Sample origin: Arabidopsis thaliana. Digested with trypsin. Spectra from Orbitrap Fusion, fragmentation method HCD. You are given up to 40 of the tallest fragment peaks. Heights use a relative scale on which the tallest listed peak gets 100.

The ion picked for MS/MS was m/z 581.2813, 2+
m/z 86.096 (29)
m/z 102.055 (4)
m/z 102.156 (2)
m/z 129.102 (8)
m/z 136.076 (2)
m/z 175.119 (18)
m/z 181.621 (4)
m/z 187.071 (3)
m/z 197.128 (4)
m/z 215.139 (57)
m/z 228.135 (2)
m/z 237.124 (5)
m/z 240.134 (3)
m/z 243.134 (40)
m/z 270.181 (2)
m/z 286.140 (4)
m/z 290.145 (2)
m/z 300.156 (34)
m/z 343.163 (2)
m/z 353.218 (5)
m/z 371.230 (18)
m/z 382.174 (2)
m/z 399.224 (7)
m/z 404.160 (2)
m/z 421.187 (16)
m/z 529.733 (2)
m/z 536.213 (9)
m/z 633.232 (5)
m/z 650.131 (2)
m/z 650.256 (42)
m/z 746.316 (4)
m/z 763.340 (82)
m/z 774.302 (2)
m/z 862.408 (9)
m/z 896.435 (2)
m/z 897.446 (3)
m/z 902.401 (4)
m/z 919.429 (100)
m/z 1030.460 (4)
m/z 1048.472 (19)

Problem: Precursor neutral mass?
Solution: M = (m/z − 1.00728) × 2 = 1160.548 Da.

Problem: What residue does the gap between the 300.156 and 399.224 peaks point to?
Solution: The spacing of 99.068 matches valine (V), whose residue mass is 99.068.

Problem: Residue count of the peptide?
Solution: Residues: 10.

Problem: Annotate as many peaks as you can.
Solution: y1 +R (175.119); y2 +D (290.145); y3 +M (421.187); y4 +D (536.213); y5 +N (650.256); y6 +I (763.340); y6(2+) (382.174); y7 +V (862.408); y8 +G (919.429); y9 +E (1048.472); b2 +LE (243.134); b3 +G (300.156); b4 +V (399.224); y3-17 (404.160); y5-17 (633.232); y6-17 (746.316); y8-17 (902.401); y9-18 (1030.460); a2 (215.139); a4 (371.230); internal EG (187.071); internal IN (228.135); internal GVI (270.181); internal EGV (286.140); internal IND (343.163); immonium L/I (86.096); immonium E (102.055)

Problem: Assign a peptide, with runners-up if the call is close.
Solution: {"LEGVINDMDR": "99%"}

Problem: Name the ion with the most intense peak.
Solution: What appears at m/z 919.429 is y8, namely the last 8 residues (GVINDMDR), charge 1+.

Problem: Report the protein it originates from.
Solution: Eukaryotic translation initiation factor 3 subunit L (Q8H152), residues 501 to 510 (shared; other genes: 7).